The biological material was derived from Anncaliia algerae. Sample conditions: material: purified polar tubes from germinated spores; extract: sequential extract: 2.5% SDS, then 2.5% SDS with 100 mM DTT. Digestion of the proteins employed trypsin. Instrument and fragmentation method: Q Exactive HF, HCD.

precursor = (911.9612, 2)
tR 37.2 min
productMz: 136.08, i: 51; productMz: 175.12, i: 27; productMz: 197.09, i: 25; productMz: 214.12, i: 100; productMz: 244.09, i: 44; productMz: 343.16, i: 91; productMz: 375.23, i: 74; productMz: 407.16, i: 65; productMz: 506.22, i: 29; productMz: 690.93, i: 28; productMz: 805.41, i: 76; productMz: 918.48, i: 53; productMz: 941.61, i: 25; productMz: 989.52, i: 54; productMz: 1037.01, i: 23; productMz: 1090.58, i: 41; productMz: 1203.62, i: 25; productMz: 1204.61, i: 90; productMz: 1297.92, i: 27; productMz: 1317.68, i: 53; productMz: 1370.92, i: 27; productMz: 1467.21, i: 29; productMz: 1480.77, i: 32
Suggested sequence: VNEYLNTAIDSLDSIR
Conf.: very high, 99%
Precursor mass error: -1.7 ppm
Intensity explained: 83%
Bonds covered: 10 of 15
Protein match: Uncharacterized protein (H312_00867, A0A059F3X5)
Residues: 108-123
Assignments: 175.12 = y1 | 375.23 = y3 | 805.41 = y7 | 918.48 = y8 | 989.52 = y9 | 1090.58 = y10 | 1204.61 = y11 | 1317.68 = y12 | 1480.77 = y13 | 214.12 = b2 | 343.16 = b3 | 506.22 = b4 | 197.09 = b2-17 | 244.09 = internal NE | 407.16 = internal NEY | 136.08 = immonium Y